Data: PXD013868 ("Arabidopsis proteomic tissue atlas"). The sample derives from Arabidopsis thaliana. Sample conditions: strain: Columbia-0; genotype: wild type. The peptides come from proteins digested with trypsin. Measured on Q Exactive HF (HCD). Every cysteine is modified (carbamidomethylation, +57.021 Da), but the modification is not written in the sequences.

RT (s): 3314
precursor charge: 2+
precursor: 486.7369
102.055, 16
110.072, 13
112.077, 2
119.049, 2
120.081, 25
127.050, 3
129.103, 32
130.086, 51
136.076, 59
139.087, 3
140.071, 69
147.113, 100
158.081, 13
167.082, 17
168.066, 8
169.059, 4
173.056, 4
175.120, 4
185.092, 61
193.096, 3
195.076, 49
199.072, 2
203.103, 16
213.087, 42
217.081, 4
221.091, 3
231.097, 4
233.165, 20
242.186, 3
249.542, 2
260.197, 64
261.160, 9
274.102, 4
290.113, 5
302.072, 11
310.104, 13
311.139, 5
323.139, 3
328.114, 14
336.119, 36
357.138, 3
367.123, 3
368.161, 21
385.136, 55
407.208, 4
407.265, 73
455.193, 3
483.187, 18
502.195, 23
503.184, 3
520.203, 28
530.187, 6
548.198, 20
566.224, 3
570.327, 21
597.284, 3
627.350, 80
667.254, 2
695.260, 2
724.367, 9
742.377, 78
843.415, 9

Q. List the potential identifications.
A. ETDGYFIK (very strong, 99%)

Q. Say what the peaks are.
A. y1 147.113, y5 627.350, y6 742.377, y3 407.265, y2 260.197, imm. Y 136.076, b4-H2O 385.136, y1-NH3 130.086, b2-H2O 213.087, internal DGY 336.119, y1-H2O 129.103, imm. F 120.081, y4 570.327, internal GYF 368.161, internal FI-CO 233.165, b5-H2O 548.198, internal DGYF 483.187, a2 203.103, a1 102.055, b3-H2O 328.114, internal FI 261.160, y6-H2O 724.367, internal YF 311.139, b2 231.097, internal TD 217.081, internal DG 173.056, internal TDG 274.102, y2-H2O 242.186, internal GY 221.091, internal GY-CO 193.096, internal TD-H2O 199.072, b6-H2O 695.260

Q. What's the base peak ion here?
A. You are looking at y1 at m/z 147.113, which corresponds to the last residue (K), charge 1+.

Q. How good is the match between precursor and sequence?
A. That is an error of -0.8 ppm, since the calculated m/z is 486.7373.

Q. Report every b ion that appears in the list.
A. b2.

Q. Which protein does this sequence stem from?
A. Glucose-1-phosphate adenylyltransferase small subunit, chloroplastic (APS1, P55228), residues 495 to 502 (shared; other genes: 3).